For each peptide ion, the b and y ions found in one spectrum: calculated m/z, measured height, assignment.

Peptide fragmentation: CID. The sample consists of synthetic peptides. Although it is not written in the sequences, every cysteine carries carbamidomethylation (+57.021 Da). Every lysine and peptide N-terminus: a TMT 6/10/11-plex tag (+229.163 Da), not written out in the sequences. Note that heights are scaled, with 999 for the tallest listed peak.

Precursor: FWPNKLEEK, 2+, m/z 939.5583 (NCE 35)
1502.841 | 310 [b8]
1501.878 | 290 [y8]
1373.798 | 190 [b7]
1315.799 | 999 [y7]
1244.756 | 100 [b6]
1218.746 | 70 [y6]
1131.672 | 110 [b5]
1104.703 | 120 [y5]
774.414 | 60 [b4]
751.924 | 879 [b8++]
747.445 | 150 [y4]
687.403 | 130 [b7++]
660.371 | 20 [b3]
658.403 | 480 [y7++]
634.361 | 120 [y3]
622.881 | 30 [b6++]
609.877 | 40 [y6++]
566.339 | 20 [b5++]
563.318 | 360 [b2]
552.855 | 40 [y5++]
505.318 | 190 [y2]
377.239 | 400 [b1]
376.276 | 210 [y1]

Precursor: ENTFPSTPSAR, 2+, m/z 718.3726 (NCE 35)
1261.626 | 260 [b10]
1190.589 | 90 [b9]
1077.532 | 519 [y10]
1006.504 | 539 [b7]
963.489 | 310 [y9]
905.457 | 170 [b6]
862.442 | 999 [y8]
818.425 | 60 [b5]
721.372 | 230 [b4]
715.373 | 20 [y7]
618.321 | 80 [y6]
574.303 | 709 [b3]
539.270 | 10 [y10++]
531.289 | 130 [y5]
473.256 | 300 [b2]
431.725 | 100 [y8++]
430.241 | 320 [y4]
359.213 | 400 [b1]
358.190 | 30 [y7++]
333.188 | 20 [y3]
246.156 | 30 [y2]

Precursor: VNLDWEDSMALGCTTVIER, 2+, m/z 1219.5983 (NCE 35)
1995.915 | 120 [y17]
1922.883 | 10 [b15]
1882.831 | 120 [y16]
1767.804 | 759 [y15]
1720.787 | 30 [b13]
1581.725 | 150 [y14]
1560.757 | 60 [b12]
1503.735 | 190 [b11]
1452.682 | 210 [y13]
1390.651 | 220 [b10]
1337.655 | 889 [y12]
1319.614 | 160 [b9]
1250.623 | 120 [y11]
1188.573 | 190 [b8]
1119.583 | 270 [y10]
1101.541 | 779 [b7]
1055.483 | 10 [y18++]
1048.546 | 210 [y9]
998.461 | 20 [y17++]
986.514 | 200 [b6]
941.919 | 20 [y16++]
935.461 | 360 [y8]
884.406 | 10 [y15++]
878.440 | 70 [y7]
857.472 | 170 [b5]
791.366 | 20 [y14++]
718.409 | 40 [y6]
671.393 | 999 [b4]
669.331 | 10 [y12++]
625.815 | 20 [y11++]
617.362 | 40 [y5]
556.366 | 150 [b3]
516.314 | 20 [y4]
443.282 | 120 [b2]
417.246 | 30 [y3]

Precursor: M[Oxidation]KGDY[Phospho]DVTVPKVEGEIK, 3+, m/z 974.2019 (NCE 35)
1772.057 | 10 [y12]
1657.030 | 30 [y11]
1563.753 | 90 [b9]
1557.962 | 20 [y10]
1464.685 | 30 [b8]
1456.914 | 40 [y9]
1363.637 | 30 [b7]
1357.846 | 370 [y8]
1273.165 | 110 [b16++]
1272.700 | 30 [y16++]
1264.568 | 190 [b6]
1260.793 | 30 [y7]
1216.623 | 100 [b15++]
1152.102 | 30 [b14++]
1149.542 | 20 [b5]
1123.591 | 140 [b13++]
1094.071 | 110 [y15++]
1065.560 | 40 [y14++]
1059.070 | 90 [b12++]
1009.535 | 70 [b11++]
1008.047 | 90 [y13++]
906.512 | 110 [b4]
903.535 | 140 [y6]
886.532 | 40 [y12++]
829.019 | 759 [y11++]
804.466 | 120 [y5]
791.485 | 30 [b3]
782.380 | 60 [b9++]
779.484 | 120 [y10++]
734.464 | 50 [b2]
732.846 | 50 [b8++]
728.961 | 200 [y9++]
682.322 | 40 [b7++]
679.426 | 999 [y8++]
675.424 | 190 [y4]
632.788 | 50 [b6++]
630.900 | 20 [y7++]
618.402 | 30 [y3]
575.274 | 10 [b5++]
489.360 | 100 [y2]
453.760 | 20 [b4++]
402.737 | 10 [y5++]
377.206 | 30 [b1]
376.276 | 160 [y1]